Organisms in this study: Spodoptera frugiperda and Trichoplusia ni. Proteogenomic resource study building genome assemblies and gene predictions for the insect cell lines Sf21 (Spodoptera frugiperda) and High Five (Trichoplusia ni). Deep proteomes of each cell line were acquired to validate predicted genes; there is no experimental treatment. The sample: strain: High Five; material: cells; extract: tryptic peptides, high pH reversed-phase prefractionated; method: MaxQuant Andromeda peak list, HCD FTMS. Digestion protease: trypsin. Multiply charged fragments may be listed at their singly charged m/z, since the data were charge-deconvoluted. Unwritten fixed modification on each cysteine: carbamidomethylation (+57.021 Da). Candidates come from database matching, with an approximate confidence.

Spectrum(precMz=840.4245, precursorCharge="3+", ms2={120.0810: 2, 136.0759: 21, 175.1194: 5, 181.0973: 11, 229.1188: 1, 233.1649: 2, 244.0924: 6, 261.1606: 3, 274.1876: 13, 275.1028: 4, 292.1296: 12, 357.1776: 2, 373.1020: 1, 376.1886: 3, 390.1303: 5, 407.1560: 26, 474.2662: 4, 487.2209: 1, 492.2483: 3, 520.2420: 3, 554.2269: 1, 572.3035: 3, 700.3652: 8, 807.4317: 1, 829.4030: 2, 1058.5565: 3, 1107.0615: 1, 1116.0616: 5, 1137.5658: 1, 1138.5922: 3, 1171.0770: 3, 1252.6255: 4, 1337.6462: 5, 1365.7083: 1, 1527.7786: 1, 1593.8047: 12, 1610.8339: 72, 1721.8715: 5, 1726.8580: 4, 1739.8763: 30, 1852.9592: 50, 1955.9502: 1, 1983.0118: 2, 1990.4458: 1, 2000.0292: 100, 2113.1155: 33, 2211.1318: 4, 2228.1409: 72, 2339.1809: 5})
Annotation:
175.1194: y1+ +R
274.1876: y2+ +V
474.2662: y4+ +AE
700.3652: y6+ +PE
829.4030: y7+ +E
1610.8339: y14+
1739.8763: y15+ +E
1852.9592: y16+ +L
2000.0292: y17+ +F
2113.1155: y18+ +I
2228.1409: y19+ +D
292.1296: b2+ +YQ
407.1560: b3+ +D
520.2420: b4+ +I
1138.5922: y10-NH3+
1252.6255: y11-NH3+
1365.7083: y12-NH3+
1593.8047: y14-NH3+
1721.8715: y15-H2O+
1983.0118: y17-NH3+
2211.1318: y19-NH3+
2339.1809: y20-NH3+
275.1028: b2-NH3+
390.1303: b3-NH3+
492.2483: a4+
229.1188: internal DI
233.1649: internal IF-CO
244.0924: internal QD
261.1606: internal IF
357.1776: internal QDI
376.1886: internal DIF
120.0810: imm F
136.0759: imm Y
Peptide candidates:
* YQDIFLEPMLNGLREPEAEVR (0.99)
Elemental formula: C112H175N29O35S | Monoisotopic mass: 2518.2526 Da | Precursor mass error: -0.4 ppm | Share of listed intensity explained: 92% | Bonds covered: 11 of 20 | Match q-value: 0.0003